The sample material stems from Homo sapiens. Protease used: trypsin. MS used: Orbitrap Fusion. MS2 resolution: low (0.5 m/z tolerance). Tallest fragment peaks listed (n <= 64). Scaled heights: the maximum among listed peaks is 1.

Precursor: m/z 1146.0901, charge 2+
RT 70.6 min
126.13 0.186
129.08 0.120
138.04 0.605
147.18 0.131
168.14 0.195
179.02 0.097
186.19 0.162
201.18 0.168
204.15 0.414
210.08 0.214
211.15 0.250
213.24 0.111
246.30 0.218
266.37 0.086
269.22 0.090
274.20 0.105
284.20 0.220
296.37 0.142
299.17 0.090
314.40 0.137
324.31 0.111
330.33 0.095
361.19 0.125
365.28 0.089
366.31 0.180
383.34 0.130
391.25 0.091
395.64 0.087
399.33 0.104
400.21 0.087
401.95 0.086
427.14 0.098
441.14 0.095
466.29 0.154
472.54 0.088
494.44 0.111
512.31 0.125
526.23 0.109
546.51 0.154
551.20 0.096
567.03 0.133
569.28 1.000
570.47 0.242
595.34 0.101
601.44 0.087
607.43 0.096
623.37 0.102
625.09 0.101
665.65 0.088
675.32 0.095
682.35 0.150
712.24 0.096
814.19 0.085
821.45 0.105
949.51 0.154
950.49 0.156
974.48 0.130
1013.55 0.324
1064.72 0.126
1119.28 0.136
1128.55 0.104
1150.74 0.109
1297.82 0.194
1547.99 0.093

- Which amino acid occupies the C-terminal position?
  K (lysine).

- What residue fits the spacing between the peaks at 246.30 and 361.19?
  The two peaks differ by 114.89; this matches aspartate (D), residue mass 115.03.

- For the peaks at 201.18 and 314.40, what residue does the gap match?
  The gap amounts to 113.22; the matching residue is leucine or isoleucine (L/I) at residue mass 113.08.

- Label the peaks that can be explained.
  147.18 -> y1, 246.30 -> y2, 361.19 -> y3, 546.51 -> y5, 821.45 -> y8, 950.49 -> y9, 1150.74 -> y11, 1297.82 -> y12, 1547.99 -> y14, 201.18 -> b2, 314.40 -> b3, 296.37 -> b3-H2O, 512.31 -> b5-H2O

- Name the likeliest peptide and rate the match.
  LSLESLTSYFSIESSTKGDVK
Certainty: high, 99%

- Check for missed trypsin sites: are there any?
  Uncut after K17; total 1.

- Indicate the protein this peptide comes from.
  Apolipoprotein B-100 (APOB, P04114), residues 3481 to 3501.